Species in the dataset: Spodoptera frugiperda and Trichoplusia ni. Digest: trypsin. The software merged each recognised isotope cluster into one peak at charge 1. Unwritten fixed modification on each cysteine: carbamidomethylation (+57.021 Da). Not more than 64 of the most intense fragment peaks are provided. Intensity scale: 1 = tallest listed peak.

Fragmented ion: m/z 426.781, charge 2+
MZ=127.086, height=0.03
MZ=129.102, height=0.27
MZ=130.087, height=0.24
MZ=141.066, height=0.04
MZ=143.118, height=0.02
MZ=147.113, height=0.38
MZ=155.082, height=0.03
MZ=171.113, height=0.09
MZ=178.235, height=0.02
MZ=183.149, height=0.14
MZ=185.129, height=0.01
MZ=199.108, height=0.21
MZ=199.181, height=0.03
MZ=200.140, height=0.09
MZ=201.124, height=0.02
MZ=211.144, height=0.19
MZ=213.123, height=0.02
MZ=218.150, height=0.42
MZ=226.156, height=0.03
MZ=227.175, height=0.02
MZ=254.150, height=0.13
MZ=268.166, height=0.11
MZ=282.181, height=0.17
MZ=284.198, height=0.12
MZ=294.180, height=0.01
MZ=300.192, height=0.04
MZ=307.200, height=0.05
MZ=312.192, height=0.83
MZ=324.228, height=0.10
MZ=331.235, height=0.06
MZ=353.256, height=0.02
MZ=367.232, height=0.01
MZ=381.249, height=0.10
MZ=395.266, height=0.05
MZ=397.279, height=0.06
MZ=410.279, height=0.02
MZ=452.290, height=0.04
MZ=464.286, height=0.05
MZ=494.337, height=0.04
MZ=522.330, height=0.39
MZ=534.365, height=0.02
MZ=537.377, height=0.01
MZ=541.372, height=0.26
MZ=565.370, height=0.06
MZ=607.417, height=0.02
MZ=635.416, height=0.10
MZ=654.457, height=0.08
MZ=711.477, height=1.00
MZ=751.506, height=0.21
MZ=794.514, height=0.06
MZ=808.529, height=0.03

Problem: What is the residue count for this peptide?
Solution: Residues: 8.

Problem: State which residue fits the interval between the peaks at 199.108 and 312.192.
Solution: Subtraction gives 113.084, which matches the residue mass of leucine or isoleucine (L/I) (113.084).

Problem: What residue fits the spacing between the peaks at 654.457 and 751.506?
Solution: Between the peaks lies a gap of 97.049, matching proline (P), for which the residue mass is 97.053.

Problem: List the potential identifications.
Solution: TPLPLLKA
Reliability: 0.95
Runners-up: none in contention

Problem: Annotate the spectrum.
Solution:
y2 +KA 218.15
y3 +L 331.24
y5 +PL 541.37
y6 +L 654.46
y7 +P 751.51
b2 +TP 199.11
b3 +L 312.19
b5 +PL 522.33
b6 +L 635.42
y2-H2O 200.14
y2-NH3 201.12
b3-H2O 294.18
a2 171.11
a3 284.20
a5 494.34
a6 607.42
int. PL-CO 183.15
int. LL-CO 199.18
int. PL 211.14
int. LL 227.18
int. LPL 324.23
int. PLPLL 534.37